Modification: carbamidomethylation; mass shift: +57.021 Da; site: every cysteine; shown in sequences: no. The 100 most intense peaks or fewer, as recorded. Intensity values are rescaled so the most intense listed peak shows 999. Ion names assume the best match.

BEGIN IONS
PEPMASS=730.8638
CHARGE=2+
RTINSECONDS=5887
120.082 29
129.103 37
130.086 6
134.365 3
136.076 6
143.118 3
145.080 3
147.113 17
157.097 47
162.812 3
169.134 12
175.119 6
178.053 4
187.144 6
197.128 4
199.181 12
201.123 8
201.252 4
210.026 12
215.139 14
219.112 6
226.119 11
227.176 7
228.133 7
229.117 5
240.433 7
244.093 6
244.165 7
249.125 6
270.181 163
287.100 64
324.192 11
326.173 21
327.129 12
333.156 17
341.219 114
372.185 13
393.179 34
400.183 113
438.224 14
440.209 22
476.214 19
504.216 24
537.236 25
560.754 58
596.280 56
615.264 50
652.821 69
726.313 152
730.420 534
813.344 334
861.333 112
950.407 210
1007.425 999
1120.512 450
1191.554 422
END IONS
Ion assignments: 147.113 y1, 393.179 y3, 726.313 y6, 813.344 y7, 950.407 y8, 1007.425 y9, 504.216 y9++, 1120.512 y10, 560.754 y10++, 1191.554 y11, 596.280 y11++, 652.821 y12++, 157.097 b1, 270.181 b2, 341.219 b3, 130.086 y1-NH3, 129.103 a1, 120.082 imm F
ID: (+43.01)-IIALGHSGFEMDK
Reliability: leaning, 70%
Precursor neutral mass: 1459.713 Da

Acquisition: The sample originates from Homo sapiens. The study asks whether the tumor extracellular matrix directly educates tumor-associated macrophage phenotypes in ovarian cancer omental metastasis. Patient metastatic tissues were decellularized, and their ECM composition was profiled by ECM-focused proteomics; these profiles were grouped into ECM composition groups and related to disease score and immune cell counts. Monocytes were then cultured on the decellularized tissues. Recorded for this sample: clinical group: ovarian cancer metastasis; extract: ECM enrichment, urea solubilization, trypsin digest. Digestion protease: trypsin. Source instrument: Q Exactive.